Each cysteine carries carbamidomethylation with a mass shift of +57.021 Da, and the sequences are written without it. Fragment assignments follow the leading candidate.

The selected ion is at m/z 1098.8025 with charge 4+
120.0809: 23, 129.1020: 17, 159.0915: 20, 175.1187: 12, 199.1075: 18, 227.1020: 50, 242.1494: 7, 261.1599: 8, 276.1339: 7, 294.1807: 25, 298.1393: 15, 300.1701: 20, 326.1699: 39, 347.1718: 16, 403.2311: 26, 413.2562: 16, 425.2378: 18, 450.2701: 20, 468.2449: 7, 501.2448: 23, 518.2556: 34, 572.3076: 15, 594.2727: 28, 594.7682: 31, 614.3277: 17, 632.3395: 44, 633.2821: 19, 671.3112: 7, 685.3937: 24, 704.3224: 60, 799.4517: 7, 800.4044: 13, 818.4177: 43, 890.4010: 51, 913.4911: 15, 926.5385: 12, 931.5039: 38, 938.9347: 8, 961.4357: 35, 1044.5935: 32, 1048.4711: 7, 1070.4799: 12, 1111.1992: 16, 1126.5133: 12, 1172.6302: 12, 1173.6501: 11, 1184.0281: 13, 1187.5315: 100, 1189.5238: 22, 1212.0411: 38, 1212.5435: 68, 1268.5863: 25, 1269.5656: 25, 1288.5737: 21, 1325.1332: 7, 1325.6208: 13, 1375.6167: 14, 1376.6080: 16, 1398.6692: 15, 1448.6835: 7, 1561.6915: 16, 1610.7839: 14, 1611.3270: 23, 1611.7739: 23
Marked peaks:
F immonium	120.0809
W immonium	159.0915
y1	175.1187
int. TP	199.1075
int. PE	227.1020
int. LQ	242.1494
int. FI	261.1599
int. FQ	276.1339
int. PEA	298.1393
int. LW	300.1701
int. PEV	326.1699
b3	347.1718
y3	403.2311
int. LWL	413.2562
int. PEVV	425.2378
int. LQPE	468.2449
b5-18	501.2448
y4	518.2556
int. PEVVF	572.3076
y10^2	594.2727
b6-18	614.3277
b6	632.3395
y5	633.2821
int. PEVVFI	685.3937
y6	704.3224
b7-18	800.4044
b7	818.4177
y7	890.4010
b8-18	913.4911
b8	931.5039
y8	961.4357
b9	1044.5935
b10	1172.6302
y10	1187.5315
y21^2	1212.0411
y21^2 13C	1212.5435
y22^2	1268.5863
y11	1288.5737
y23^2	1325.1332
y12	1375.6167
y24^2	1398.6692
y13	1561.6915
y28^2	1610.7839
Best candidate: AFQTALWLLQPEVVFILGDIFDEGKWSTPEAWADDVER - secure
Formula: C206H299N47O60 | Measured neutral mass: 4391.181 Da

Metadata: The specimen is from Homo sapiens. Digestion enzyme: trypsin. Fragmentation technique: HCD.